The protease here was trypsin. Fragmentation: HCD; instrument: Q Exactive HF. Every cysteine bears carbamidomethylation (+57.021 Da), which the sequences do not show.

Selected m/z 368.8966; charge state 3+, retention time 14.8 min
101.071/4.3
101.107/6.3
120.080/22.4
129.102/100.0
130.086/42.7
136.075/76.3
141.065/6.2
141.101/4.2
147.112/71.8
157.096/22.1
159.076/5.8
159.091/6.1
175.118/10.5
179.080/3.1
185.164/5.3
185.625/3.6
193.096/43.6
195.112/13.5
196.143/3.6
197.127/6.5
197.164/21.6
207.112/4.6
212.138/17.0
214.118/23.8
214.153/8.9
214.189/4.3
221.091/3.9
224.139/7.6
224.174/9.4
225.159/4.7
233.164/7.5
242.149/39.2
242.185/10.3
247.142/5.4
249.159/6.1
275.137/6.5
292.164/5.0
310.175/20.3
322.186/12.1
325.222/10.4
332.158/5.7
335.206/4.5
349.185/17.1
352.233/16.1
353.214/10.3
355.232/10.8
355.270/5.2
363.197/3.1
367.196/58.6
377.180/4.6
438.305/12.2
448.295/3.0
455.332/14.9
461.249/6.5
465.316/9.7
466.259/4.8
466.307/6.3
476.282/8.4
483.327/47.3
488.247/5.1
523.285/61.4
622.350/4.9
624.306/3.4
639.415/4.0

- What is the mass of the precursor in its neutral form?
  Neutral mass = 3 × (m/z − 1.00728) = 1103.668 Da.

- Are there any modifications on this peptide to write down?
  No modifications to list.

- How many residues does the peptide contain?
  The peptide is 10 residues long.

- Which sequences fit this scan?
  KLQLVGVGYK
Match probability: 99%

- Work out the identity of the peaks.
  {"immonium Q": 101.071, "a1": 101.107, "y1-H2O": 129.102, "y1-NH3": 130.086, "immonium Y": 136.075, "y1": 147.112, "VG internal": 157.096, "b3²⁺": 185.625, "GY-CO internal": 193.096, "GVG internal": 214.118, "LQ-CO internal": 214.153, "a2": 214.189, "GY internal": 221.091, "b2-H2O": 224.174, "b2-NH3": 225.159, "b4-H2O²⁺": 233.164, "LQ internal": 242.149, "b2": 242.185, "y2-H2O": 292.164, "y2": 310.175, "y3-H2O": 349.185, "b3-H2O": 352.233, "b3-NH3": 353.214, "LQL internal": 355.232, "y3": 367.196, "GVGY internal": 377.180, "a4": 455.332, "b4-H2O": 465.316, "y4": 466.259, "b4": 483.327, "y5": 523.285, "y6": 622.350, "b6": 639.415}

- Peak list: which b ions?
  b2, b3, b4 and b6.